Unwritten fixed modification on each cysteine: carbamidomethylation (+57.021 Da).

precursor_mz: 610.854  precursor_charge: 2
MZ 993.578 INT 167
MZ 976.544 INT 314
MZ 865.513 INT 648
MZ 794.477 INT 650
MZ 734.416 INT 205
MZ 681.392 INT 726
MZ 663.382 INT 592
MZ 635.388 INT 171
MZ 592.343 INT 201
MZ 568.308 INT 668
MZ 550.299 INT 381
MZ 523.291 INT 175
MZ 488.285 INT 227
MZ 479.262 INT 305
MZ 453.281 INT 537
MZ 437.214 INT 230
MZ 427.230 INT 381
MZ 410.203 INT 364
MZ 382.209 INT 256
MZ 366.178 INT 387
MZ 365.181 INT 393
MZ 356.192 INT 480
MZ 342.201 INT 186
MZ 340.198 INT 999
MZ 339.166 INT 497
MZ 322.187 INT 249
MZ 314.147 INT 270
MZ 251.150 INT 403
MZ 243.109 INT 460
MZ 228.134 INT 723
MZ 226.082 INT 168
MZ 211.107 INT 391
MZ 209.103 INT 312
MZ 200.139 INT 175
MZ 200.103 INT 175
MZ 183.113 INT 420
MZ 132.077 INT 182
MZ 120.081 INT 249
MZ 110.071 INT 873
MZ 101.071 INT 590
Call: LNQALLDLHAL (0.99)
Modified residues: none
Formula: C55H93N15O16
Explained intensity: 87%
Backbone bonds with an ion: 7 of 10
Protein: Ferritin light chain (FTL, P02792)
Residues: 107-117
Species: Homo sapiens
Order not shown by the fragments: L1-N2, H9-L11
Peaks accounted for: 340.20 [y3], 453.28 [y4], 568.31 [y5], 681.39 [y6], 794.48 [y7], 865.51 [y8], 993.58 [y9], 228.13 [b2], 356.19 [b3], 427.23 [b4], 322.19 [y3-H2O], 550.30 [y5-H2O], 663.38 [y6-H2O], 976.54 [y9-NH3], 488.29 [y9-H2O^2+], 211.11 [b2-NH3], 339.17 [b3-NH3], 410.20 [b4-NH3], 523.29 [b5-NH3], 635.39 [b6-H2O], 200.14 [a2], 200.10 [int(QA)], 209.10 [int(HA)], 243.11 [int(NQ)], 251.15 [int(LH)], 314.15 [int(NQA)], 342.20 [int(LLD)], 366.18 [int(DLH)], 437.21 [int(DLHA)], 479.26 [int(LDLH)], 101.07 [imm Q], 110.07 [imm H]

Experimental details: In terms of species, the sample is from Homo sapiens. Sample details: method: Q Exactive, LC-MS/MS. Spectra were acquired by HCD fragmentation.